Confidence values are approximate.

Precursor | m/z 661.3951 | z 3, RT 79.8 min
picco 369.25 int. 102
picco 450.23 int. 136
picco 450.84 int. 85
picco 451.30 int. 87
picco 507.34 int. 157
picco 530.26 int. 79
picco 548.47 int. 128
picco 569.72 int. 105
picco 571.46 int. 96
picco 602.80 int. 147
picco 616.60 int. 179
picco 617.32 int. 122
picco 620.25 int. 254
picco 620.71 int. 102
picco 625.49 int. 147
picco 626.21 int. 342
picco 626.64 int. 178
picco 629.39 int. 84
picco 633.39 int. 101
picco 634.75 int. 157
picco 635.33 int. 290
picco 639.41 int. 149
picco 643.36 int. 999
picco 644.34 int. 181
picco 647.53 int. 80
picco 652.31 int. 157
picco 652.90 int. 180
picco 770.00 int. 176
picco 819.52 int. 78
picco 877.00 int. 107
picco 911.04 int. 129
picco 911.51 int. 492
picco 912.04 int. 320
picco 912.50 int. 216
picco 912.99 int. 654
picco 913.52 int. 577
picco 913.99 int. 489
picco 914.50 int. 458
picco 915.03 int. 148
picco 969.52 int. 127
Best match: (tmtpro)-K(tmtpro)YIGAYYAVLGR [90%]
Chemical formula: C82[13C]14H150N18[15N]4O22
Calculated monoisotopic mass: 1981.1646 Da
Precursor error: -0.6 ppm
Intensity explained: 11%
Cleavages seen: 7 of 11
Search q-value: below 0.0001
Source protein: Acetate kinase (ackA, A0ABY3WKU4)
Protein positions: 322-333
Neutral mass: 1981.163 Da
Stretches of unproven order: G4-A5, Y7-A8, L10-R12
What each peak is: b1^2+ at 369.25; b2^2+ at 450.84; b3^2+ at 507.34; b5^2+ at 571.46; b6^2+ at 652.90; b8^2+ at 770.00; b9^2+ at 819.52; y9 at 969.52

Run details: Species: Streptomyces formicae. Digestion: trypsin. Fragment spectra were generated by CID and measured on Orbitrap Eclipse. Fragment tolerance: 0.5 m/z.